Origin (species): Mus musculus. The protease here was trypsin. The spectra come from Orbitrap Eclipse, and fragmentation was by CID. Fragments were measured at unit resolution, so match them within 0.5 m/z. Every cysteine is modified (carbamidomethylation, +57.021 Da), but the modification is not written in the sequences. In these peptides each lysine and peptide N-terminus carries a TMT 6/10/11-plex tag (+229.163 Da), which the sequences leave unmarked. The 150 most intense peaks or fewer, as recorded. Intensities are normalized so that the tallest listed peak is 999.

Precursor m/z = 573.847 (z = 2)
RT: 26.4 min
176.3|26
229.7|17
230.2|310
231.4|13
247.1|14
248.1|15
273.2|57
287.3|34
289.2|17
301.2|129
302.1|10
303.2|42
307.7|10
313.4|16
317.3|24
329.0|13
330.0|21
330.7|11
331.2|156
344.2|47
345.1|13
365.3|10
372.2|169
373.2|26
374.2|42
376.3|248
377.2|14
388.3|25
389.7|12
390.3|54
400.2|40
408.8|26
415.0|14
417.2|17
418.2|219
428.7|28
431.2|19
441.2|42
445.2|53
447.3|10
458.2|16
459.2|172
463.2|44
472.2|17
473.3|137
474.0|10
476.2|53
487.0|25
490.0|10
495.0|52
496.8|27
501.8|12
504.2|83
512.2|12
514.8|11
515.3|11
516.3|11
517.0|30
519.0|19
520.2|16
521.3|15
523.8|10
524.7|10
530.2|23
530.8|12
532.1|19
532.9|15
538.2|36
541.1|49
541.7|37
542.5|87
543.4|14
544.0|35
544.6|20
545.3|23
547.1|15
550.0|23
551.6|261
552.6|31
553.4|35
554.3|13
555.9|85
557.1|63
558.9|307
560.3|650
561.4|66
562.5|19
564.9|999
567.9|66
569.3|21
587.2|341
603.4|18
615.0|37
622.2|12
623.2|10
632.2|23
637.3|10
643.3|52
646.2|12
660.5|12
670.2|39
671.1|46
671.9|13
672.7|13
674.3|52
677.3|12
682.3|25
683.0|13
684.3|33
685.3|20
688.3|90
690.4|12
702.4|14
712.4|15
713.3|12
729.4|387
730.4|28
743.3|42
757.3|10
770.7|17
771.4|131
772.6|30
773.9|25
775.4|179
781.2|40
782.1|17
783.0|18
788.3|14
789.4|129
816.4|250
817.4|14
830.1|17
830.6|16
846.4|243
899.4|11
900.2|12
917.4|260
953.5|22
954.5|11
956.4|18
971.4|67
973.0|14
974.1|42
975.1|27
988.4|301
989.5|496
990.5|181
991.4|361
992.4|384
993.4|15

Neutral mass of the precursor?
Take the m/z, subtract 1.00728, multiply what remains by 2, and you get 1145.679 Da.

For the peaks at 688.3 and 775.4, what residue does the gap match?
They sit 87.1 apart, and that matches serine (S) (residue mass 87.0).

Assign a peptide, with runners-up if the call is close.
- AASQPSK - firm

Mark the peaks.
a1 273.2; b1 301.2; a2 344.2; b2 372.2; b2 iso1 373.2; y1 376.3; y1 iso1 377.2; b3-18 441.2; b3 459.2; y2 463.2; y3 560.3; y3 iso1 561.4; precursor-18^2 564.9; b4-18 569.3; b4 587.2; b5 684.3; y4 688.3; b6 771.4; y5 775.4; y6 846.4

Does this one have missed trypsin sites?
Zero missed sites.

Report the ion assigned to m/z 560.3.
The peak at m/z 560.3 is y3: the last 3 residues (PSK), charge 1+.

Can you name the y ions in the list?
y1, y2, y3, y4, y5 and y6.

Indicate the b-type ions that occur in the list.
b1, b2, b3, b4, b5 and b6.